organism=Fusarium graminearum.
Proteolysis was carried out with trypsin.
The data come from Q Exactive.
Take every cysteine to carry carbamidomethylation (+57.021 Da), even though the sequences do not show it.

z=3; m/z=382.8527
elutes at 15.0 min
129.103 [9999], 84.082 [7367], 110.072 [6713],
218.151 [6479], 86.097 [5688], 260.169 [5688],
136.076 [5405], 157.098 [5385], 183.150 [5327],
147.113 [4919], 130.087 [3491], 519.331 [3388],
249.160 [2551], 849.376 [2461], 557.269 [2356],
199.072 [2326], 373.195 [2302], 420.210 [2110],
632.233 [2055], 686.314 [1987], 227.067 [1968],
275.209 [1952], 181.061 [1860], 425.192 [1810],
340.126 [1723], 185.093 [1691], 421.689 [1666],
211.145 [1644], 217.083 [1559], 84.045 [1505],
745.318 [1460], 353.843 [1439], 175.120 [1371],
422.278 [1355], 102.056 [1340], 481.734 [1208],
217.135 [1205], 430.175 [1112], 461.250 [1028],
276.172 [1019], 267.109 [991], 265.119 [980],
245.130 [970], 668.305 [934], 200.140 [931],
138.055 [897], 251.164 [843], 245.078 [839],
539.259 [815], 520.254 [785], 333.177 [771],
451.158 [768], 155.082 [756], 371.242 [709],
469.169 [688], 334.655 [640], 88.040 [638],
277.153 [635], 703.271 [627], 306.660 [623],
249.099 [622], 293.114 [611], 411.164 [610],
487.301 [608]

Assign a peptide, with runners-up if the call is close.
* SPLYEHSDAK (almost certain, 99%)

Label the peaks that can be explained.
- imm. E-H2O, 84.05
- imm. K-NH3, 84.08
- imm. L/I, 86.10
- imm. D, 88.04
- imm. E, 102.06
- imm. H, 110.07
- y1-H2O+, 129.10
- y1-NH3+, 130.09
- imm. Y, 136.08
- y1+, 147.11
- a2+, 157.10
- int. PL-CO, 183.15
- b2+, 185.09
- y2-H2O+, 200.14
- int. PL, 211.15
- y2+, 218.15
- int. EH-H2O, 249.10
- int. YE-CO, 265.12
- int. EH, 267.11
- int. YE, 293.11
- y3+, 333.18
- y6-H2O++, 334.66
- int. HSD, 340.13
- y9+++, 353.84
- int. HSDA, 411.16
- y4+, 420.21
- y7++, 425.19
- int. YEH, 430.18
- int. EHSD, 469.17
- y8++, 481.73
- y5-H2O+, 539.26
- y5+, 557.27
- y6-H2O+, 668.31
- y6+, 686.31
- y7+, 849.38